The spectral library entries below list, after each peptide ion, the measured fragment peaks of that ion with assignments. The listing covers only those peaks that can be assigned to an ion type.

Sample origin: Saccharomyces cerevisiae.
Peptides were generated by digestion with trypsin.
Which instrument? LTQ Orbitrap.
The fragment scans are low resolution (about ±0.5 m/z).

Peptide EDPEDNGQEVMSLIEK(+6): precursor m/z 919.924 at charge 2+
508.43 = 4% (y4)
568.29 = 3% (b5-H2O)
595.48 = 13% (y5)
596.48 = 3% (y5 iso1)
726.41 = 14% (y6)
727.48 = 3% (y6 iso1)
798.05 = 100% (y14++)
825.61 = 7% (y7)
996.39 = 5% (b9-H2O)
1113.52 = 4% (b10)
1139.52 = 8% (y10)
1140.56 = 3% (y10 iso1)
1244.58 = 3% (b11)
1253.63 = 9% (y11)
1254.67 = 4% (y11 iso1)
1368.62 = 5% (y12)
1369.68 = 3% (y12 iso1)
1692.74 = 4% (y15-NH3)
Reliability: firm

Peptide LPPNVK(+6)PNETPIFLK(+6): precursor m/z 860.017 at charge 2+
413.17 = 5% (y3)
623.43 = 17% (y5)
624.63 = 6% (y5 iso1)
638.52 = 5% (b6-NH3)
655.56 = 12% (b6)
656.58 = 6% (b6 iso1)
724.68 = 14% (y6)
752.25 = 86% (b7)
753.20 = 9% (b7 iso1)
850.91 = 43% (p-H2O++)
977.65 = 9% (b9-H2O)
995.65 = 15% (b9)
996.54 = 6% (b9 iso1)
1046.55 = 6% (y9-H2O)
1064.59 = 100% (y9)
1065.64 = 35% (y9 iso1)
1096.54 = 16% (b10)
1306.73 = 14% (b12)
1307.74 = 6% (b12 iso1)
1453.97 = 10% (b13)
1454.84 = 7% (b13 iso1)
Reliability: good

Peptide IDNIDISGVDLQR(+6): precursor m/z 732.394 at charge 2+
343.26 = 11% (b3)
422.43 = 8% (y3)
428.33 = 9% (a4)
456.14 = 12% (b4)
537.48 = 49% (y4)
553.23 = 4% (b5-H2O)
554.34 = 9% (b5-NH3)
571.33 = 14% (b5)
636.36 = 11% (y5)
667.35 = 21% (b6-NH3)
684.37 = 29% (b6)
685.32 = 3% (b6 iso1)
693.52 = 53% (y6)
723.57 = 12% (p-H2O++)
753.36 = 6% (b7-H2O)
754.39 = 9% (b7-NH3)
771.40 = 13% (b7)
780.55 = 100% (y7)
828.44 = 4% (b8)
875.53 = 4% (y8-H2O)
893.65 = 27% (y8)
894.61 = 11% (y8 iso1)
909.40 = 5% (b9-H2O)
910.41 = 10% (b9-NH3)
927.39 = 25% (b9)
1008.54 = 88% (y9)
1042.66 = 6% (b10)
1121.73 = 5% (y10)
1235.65 = 2% (y11)
Reliability: firm